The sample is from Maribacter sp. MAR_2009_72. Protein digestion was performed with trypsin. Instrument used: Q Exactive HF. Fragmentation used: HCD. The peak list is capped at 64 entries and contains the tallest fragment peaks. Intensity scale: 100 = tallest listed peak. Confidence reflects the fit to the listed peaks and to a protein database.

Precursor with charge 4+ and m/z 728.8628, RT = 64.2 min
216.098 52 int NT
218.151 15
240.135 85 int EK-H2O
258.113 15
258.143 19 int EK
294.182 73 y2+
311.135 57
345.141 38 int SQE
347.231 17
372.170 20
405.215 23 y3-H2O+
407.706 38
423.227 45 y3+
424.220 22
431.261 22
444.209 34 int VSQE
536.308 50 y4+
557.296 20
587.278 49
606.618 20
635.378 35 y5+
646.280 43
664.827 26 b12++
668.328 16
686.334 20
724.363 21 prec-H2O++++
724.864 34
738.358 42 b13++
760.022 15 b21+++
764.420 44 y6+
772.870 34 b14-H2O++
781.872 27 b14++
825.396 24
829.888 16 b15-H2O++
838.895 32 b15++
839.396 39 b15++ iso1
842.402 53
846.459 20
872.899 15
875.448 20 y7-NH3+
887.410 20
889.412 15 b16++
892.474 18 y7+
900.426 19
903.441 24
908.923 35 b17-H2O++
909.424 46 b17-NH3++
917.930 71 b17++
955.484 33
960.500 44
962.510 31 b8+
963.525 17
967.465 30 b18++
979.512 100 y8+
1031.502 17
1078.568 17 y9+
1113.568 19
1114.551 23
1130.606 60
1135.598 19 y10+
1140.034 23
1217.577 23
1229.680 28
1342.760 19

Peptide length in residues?
It has 26 residues.

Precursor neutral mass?
2911.422 Da, the result of (m/z minus 1.00728) times 4.

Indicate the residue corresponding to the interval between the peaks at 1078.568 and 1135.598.
Difference 57.030, in line with glycine (G) (residue mass 57.021).

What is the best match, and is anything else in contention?
KVTMQNLFHDGGFSNTGVSQEVIEKF
Confidence: 99%
Could also be: nothing close

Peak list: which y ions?
y2, y3, y4, y5, y6, y7, y8, y9 and y10.

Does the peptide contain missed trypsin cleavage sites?
2 in total, after K1 and K25.

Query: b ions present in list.
b8, b12, b13, b14, b15, b16, b17, b18 and b21.